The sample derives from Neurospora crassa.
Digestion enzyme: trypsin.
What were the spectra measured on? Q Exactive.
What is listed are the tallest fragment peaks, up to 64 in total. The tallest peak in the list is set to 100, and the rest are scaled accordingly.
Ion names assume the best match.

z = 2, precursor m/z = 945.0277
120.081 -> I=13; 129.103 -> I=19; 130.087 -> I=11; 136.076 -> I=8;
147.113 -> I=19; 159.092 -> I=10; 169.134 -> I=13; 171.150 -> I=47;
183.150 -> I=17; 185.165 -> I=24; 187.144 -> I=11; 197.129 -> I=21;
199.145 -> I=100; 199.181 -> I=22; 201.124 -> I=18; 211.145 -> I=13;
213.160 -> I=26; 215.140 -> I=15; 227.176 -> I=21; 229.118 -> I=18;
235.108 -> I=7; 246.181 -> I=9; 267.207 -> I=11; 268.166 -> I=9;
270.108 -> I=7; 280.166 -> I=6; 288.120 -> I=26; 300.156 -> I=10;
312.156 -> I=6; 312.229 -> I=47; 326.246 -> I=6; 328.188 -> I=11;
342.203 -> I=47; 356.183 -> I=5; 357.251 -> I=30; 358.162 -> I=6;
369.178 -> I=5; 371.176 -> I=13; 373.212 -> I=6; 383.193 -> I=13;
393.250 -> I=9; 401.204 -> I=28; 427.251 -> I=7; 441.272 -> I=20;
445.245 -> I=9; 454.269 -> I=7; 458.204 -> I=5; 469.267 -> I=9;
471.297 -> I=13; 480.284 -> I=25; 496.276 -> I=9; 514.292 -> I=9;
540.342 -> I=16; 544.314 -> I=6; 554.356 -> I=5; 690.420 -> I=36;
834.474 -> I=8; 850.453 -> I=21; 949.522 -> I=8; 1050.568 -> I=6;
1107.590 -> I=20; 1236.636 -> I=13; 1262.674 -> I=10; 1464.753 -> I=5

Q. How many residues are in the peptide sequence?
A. Residues: 17.

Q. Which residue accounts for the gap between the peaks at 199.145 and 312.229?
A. The peaks are 113.084 apart, matching leucine or isoleucine (L/I) with residue mass 113.084.

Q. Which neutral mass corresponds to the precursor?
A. Multiplying (m/z − 1.00728) by 2 gives a neutral mass of 1888.041 Da.

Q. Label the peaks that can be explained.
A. 147.11 (y1), 246.18 (y2), 393.25 (y3), 480.28 (y4), 690.42 (y6), 850.45 (y7), 949.52 (y8), 1050.57 (y9), 1107.59 (y10), 1236.64 (y11), 1464.75 (y13), 199.15 (b2), 312.23 (b3), 540.34 (b5), 129.10 (y1-H2O), 130.09 (y1-NH3), 171.15 (a2), 270.11 (internal EGT-H2O), 288.12 (internal EGT), 300.16 (internal IEG), 326.25 (internal VLL), 342.20 (internal LLD), 358.16 (internal DIE), 371.18 (internal C[+57.0215]PI), 401.20 (internal IEGT), 441.27 (internal VLLD), 445.25 (internal PISF), 544.31 (internal PISFV), 120.08 (imm. F)

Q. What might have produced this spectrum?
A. VVLLDIEGTVC[+57.0215]PISFVK
Confidence in the match: 99%

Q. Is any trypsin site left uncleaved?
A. Missed cleavages: none.